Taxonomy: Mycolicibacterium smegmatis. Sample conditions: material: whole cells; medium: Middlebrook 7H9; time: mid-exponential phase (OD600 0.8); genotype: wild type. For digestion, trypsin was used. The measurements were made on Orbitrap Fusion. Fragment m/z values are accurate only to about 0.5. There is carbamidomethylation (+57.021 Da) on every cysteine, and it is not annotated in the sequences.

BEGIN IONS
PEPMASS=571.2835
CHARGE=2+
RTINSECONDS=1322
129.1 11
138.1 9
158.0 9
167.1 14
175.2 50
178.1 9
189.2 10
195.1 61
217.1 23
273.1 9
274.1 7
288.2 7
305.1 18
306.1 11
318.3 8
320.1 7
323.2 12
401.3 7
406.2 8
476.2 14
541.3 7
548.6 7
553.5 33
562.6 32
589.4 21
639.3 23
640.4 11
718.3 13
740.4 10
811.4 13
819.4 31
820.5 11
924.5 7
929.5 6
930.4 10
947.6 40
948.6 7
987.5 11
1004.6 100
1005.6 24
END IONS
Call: HGQTELSVDR (99%)
Modifications: none
Elemental formula: C46H76N16O18
Theoretical neutral mass: 1140.5523 Da
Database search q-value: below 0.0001
Measured neutral mass: 1140.552 Da
Stretches of unproven order: S7-D9
Annotation:
175.2: y1
476.2: y4
589.4: y5
718.3: y6
819.4: y7
947.6: y8
1004.6: y9
195.1: b2
323.2: b3
553.5: b5
158.0: y1-17
273.1: y2-17
401.3: y7-18(2+)
929.5: y8-18
930.4: y8-17
987.5: y9-17
305.1: b3-18
406.2: b4-18
167.1: a2
562.6: parent-18(2+)
820.5: y7 isotope
948.6: y8 isotope
1005.6: y9 isotope